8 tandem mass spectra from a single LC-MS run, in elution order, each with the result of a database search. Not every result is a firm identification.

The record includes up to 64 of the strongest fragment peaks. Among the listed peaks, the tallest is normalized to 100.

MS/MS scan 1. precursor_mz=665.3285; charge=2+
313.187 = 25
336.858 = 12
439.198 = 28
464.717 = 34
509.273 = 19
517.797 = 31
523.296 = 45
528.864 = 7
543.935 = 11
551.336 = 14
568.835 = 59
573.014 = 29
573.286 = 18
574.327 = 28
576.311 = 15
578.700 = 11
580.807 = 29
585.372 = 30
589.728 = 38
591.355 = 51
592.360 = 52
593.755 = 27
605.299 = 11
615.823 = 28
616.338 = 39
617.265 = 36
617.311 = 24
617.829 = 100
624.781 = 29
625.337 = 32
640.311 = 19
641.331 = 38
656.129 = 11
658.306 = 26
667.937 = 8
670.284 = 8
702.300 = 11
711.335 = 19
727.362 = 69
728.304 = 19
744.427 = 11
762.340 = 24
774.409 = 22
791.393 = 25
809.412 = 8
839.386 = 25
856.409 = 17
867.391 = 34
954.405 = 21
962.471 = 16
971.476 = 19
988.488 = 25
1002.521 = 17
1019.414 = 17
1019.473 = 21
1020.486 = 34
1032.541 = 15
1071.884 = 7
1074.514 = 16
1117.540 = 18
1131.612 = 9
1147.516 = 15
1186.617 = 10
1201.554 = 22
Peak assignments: 591.355: y5, 616.338: p-H3PO4 2+, 641.331: b6-H3PO4, 1020.486: b9, 574.327: y5-NH3, 774.409: y7-H3PO4, 1201.554: y10, 971.476: y8, 809.412: b8-H3PO4
Candidate sequences:
1) KETVNS[Phospho]PAIYK [fairly confident]
2) KET[Phospho]VNSPAIYK [doubtful]
The site of the modification is ambiguous.
Elemental formula: C56H93N14O21P
Explained intensity: 17%
Bond coverage: 4 of 10
Taxon: Homo sapiens
Observed mass: 1328.642 Da

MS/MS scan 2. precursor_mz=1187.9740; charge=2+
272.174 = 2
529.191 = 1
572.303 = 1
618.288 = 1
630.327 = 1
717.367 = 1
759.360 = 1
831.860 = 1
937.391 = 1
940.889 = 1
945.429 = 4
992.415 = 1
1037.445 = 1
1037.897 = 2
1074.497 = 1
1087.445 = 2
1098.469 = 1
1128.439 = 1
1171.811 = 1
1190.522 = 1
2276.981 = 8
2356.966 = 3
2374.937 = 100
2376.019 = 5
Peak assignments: 2374.937: p, 945.429: y8, 272.174: y2, 759.360: y6, 630.327: y5
Candidate sequences:
1) SDVSDIGSDNC[Carbamidomethyl]S[Phospho]LADEEQTPR [doubtful]
2) SDVSDIGS[Phospho]DNC[Carbamidomethyl]SLADEEQTPR [doubtful]
3) S[Phospho]DVSDIGSDNC[Carbamidomethyl]SLADEEQTPR [doubtful]
4) SDVS[Phospho]DIGSDNC[Carbamidomethyl]SLADEEQTPR [doubtful]
The site of the modification is ambiguous.
Observed mass: 2373.933 Da

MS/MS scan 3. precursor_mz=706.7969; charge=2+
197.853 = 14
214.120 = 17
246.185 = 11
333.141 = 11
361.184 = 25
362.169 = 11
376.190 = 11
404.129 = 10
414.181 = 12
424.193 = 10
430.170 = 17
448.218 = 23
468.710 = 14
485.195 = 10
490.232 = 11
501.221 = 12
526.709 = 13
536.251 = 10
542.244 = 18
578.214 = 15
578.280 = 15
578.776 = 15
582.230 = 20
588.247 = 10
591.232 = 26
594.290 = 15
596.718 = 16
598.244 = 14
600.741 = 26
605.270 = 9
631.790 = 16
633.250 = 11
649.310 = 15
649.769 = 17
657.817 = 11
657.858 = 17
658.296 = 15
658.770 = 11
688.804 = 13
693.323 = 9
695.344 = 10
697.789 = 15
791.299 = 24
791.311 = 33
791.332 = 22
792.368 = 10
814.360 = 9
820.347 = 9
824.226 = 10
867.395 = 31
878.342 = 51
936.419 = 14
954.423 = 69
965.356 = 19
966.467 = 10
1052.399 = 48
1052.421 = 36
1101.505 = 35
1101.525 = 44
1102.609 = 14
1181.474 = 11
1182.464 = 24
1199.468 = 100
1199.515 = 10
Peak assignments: 1199.468: y11, 954.423: y10-H3PO4, 878.342: y8, 1052.399: y10, 1101.505: y11-H3PO4, 791.311: y7, 867.395: y9-H3PO4, 591.232: y11-H2O 2+, 361.184: b3, 1182.464: y11-NH3, 448.218: b4, 965.356: y9, 649.769: y12 2+, 214.120: b2, 697.789: p-H2O 2+, 526.709: y10 2+, 633.250: y5, 333.141: internal SSGT, 657.817: p-H3PO4 2+, 1181.474: b11, 693.323: y7-H3PO4
Candidate sequences:
1) NVFSSSGTS[Phospho]FSGR [leaning]
2) NVFSSSGT[Phospho]SFSGR [doubtful]
3) NVFSSSGTSFS[Phospho]GR [doubtful]
The site of the modification is ambiguous.
Taxon: Homo sapiens
Observed mass: 1411.579 Da

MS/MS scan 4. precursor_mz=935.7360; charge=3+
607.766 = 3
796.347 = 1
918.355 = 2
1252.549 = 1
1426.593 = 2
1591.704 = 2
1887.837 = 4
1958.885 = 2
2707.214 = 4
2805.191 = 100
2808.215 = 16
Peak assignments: 2805.191: p, 1887.837: y17, 607.766: b10 2+, 1591.704: y14, 1958.885: y18, 1426.593: b12, 918.355: b7, 796.347: y14 2+
Candidate sequences:
1) RRS[Phospho]S[Phospho]TVAPAQPDGAESEWTDVETR [doubtful]
2) RRS[Phospho]ST[Phospho]VAPAQPDGAESEWTDVETR [doubtful]
3) RRSS[Phospho]T[Phospho]VAPAQPDGAESEWTDVETR [doubtful]
The site of the modification is ambiguous.
Observed mass: 2804.186 Da

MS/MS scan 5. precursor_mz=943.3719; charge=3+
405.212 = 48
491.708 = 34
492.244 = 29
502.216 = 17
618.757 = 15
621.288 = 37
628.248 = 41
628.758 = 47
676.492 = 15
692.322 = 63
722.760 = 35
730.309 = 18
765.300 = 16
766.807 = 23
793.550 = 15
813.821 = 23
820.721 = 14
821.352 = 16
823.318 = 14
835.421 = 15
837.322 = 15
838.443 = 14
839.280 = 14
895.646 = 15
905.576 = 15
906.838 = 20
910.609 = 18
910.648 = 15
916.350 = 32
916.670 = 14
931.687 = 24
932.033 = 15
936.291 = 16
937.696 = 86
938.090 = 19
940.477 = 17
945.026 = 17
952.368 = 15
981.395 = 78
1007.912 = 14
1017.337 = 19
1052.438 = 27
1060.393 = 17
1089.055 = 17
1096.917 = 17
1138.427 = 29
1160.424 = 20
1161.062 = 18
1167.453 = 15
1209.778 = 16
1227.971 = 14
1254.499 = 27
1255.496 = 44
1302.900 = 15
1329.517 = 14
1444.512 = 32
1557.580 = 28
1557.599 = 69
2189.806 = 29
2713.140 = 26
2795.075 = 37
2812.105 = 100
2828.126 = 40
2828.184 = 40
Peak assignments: 937.696: p-NH3 3+, 981.395: y8, 1557.599: b13-NH3, 692.322: y6, 405.212: y3, 2828.126: p, 621.288: y5, 722.760: b12-NH3 2+, 1444.512: b12-NH3, 2189.806: b19-H2O, 492.244: y4, 1052.438: y9, 1254.499: y11, 1160.424: b20-NH3 2+, 1060.393: b18-NH3 2+, 1167.453: y10, 618.757: y11-H2O 2+
Candidate sequences:
1) C[Carbamidomethyl]TLPEHES[Phospho]PSQDISDAC[Carbamidomethyl]EAESTER [tentative]
2) C[Carbamidomethyl]T[Phospho]LPEHESPSQDISDAC[Carbamidomethyl]EAESTER [doubtful]
The site of the modification is ambiguous.
Taxon: Homo sapiens
Observed mass: 2827.094 Da

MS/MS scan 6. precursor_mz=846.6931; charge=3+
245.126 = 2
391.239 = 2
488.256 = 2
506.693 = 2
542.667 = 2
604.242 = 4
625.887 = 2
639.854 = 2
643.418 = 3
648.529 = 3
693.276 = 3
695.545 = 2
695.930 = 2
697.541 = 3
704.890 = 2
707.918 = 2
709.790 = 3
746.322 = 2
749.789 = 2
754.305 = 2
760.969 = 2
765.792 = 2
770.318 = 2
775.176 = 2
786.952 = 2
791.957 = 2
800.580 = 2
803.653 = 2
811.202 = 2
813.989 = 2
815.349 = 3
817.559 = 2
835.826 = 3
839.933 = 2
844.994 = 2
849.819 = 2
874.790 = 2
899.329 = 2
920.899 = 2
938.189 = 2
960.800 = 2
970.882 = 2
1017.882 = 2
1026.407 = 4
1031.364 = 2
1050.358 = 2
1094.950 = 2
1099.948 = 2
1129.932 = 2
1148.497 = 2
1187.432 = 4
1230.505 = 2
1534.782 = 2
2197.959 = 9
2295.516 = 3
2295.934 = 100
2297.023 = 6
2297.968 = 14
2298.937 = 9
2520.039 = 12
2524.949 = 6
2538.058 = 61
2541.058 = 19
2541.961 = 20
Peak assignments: 2295.934: y20, 2538.058: p, 2197.959: y20-H3PO4, 1026.407: y18 2+, 693.276: y12 2+, 1017.882: y18-NH3 2+, 1099.948: y19 2+
Candidate sequences:
1) EIPFNEDPNPNTHSS[Phospho]GPST[Phospho]PLK [doubtful]
2) EIPFNEDPNPNTHS[Phospho]SGPST[Phospho]PLK [doubtful]
3) EIPFNEDPNPNT[Phospho]HSSGPST[Phospho]PLK [doubtful]
4) EIPFNEDPNPNTHSS[Phospho]GPS[Phospho]TPLK [doubtful]
The site of the modification is ambiguous.
Observed mass: 2537.057 Da

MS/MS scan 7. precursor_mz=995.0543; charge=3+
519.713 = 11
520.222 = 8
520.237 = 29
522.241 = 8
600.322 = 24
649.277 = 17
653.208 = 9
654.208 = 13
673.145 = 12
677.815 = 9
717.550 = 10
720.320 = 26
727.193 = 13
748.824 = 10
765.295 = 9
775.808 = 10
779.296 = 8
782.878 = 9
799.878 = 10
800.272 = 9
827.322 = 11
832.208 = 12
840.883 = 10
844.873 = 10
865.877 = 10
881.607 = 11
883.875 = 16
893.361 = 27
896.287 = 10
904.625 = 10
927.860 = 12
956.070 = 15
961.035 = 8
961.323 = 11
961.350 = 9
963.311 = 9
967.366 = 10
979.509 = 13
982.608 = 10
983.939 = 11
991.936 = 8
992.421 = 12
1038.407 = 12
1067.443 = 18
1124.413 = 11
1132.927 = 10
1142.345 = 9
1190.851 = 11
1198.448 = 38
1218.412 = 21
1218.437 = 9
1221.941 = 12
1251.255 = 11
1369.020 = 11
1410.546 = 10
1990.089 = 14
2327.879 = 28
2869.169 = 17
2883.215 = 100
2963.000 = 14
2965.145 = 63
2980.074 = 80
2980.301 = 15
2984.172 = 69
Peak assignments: 1198.448: b10, 520.237: y5, 893.361: y16 2+, 720.320: y7, 1218.412: y11, 649.277: y6, 1038.407: b9, 1410.546: b12
Candidate sequences:
1) APYQENDGYC[Carbamidomethyl]PDLELS[Phospho]DSEAESDGNK [tentative]
2) APYQENDGYC[Carbamidomethyl]PDLELSDS[Phospho]EAESDGNK [doubtful]
The site of the modification is ambiguous.
Taxon: Homo sapiens
Observed mass: 2982.141 Da

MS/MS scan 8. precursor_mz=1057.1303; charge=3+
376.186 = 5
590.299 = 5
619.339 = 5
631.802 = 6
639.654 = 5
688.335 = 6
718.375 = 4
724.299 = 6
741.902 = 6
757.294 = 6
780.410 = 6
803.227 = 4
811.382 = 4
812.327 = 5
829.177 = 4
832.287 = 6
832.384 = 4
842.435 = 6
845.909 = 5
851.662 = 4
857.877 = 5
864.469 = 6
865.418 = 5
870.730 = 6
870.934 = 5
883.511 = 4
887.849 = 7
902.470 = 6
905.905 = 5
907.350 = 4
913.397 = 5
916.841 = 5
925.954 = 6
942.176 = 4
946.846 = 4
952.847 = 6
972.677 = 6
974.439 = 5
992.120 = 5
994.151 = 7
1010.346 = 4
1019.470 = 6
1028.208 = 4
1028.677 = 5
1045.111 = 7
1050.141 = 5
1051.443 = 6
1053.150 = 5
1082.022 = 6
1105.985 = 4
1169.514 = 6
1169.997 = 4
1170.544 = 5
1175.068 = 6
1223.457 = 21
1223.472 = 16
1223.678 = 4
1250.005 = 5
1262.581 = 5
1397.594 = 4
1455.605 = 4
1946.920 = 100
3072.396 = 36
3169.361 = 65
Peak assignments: 1946.920: y17, 3169.361: p, 1223.457: b11, 631.802: y11 2+, 688.335: y12 2+, 1175.068: y21 2+, 1051.443: p-NH3 3+, 1169.514: b21 2+, 1262.581: y11, 376.186: y3, 832.384: y7, 1397.594: b25 2+, 803.227: b7-H2O
Candidate sequences:
1) HS[Phospho]SGEQDTSTLPS[Phospho]PPLLTTVEDVNQDNK [doubtful]
2) HS[Phospho]SGEQDTSTLPSPPLLTT[Phospho]VEDVNQDNK [doubtful]
3) HSS[Phospho]GEQDTSTLPS[Phospho]PPLLTTVEDVNQDNK [doubtful]
4) HSS[Phospho]GEQDTSTLPSPPLLTT[Phospho]VEDVNQDNK [doubtful]
The site of the modification is ambiguous.
Observed mass: 3168.369 Da

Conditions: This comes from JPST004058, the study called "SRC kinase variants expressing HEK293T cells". Organism(s): Homo sapiens. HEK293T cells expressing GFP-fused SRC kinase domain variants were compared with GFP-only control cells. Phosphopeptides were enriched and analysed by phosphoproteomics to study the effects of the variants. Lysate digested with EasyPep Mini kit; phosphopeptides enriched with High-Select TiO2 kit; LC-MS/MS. Sample conditions: strain: HEK293T; material: cell lysate; extract: TiO2 phosphopeptide enrichment; genotype: GFP only (control). Protease: trypsin.